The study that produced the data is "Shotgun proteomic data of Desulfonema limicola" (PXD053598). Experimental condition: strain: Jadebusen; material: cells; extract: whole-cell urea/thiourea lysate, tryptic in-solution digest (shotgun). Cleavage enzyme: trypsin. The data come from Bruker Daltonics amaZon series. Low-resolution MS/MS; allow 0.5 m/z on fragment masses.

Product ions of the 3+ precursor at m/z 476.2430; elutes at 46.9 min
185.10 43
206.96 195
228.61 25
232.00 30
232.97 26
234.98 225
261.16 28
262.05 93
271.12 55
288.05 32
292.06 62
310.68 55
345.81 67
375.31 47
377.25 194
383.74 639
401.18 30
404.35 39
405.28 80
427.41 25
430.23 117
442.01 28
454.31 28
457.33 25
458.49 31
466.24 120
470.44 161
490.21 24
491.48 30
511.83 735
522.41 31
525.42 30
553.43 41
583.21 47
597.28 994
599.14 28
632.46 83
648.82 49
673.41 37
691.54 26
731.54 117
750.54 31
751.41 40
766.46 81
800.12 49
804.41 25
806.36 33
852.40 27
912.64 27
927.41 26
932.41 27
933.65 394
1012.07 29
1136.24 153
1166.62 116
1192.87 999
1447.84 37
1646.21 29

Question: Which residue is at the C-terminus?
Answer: It is arginine (R).

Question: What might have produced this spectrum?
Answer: YAGIYQRPSESR
Confidence in the match: very high

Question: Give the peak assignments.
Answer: a2 at 206.96, b2 at 234.98, y2 at 262.05, y5++ at 288.05, b3 at 292.06, a4 at 377.25, b4 at 405.28, y7++ at 430.23, b8-H2O++ at 466.24, precursor-H2O+++ at 470.44, y8++ at 511.83, b10++ at 583.21, y10++ at 597.28, y11++ at 632.46, y6 at 731.54, b7 at 852.40, b8-NH3 at 932.41, y10 at 1192.87

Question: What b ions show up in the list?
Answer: b2, b3, b4, b7 and b10.

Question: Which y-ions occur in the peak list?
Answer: y2, y5, y6, y7, y8, y10 and y11.

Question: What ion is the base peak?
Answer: The identity of the m/z 1192.87 peak is y10: the last 10 residues (GIYQRPSESR), charge 1+.

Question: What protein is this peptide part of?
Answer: sulfate adenylyltransferase (sat, A0A975BEK4), residues 182 to 193.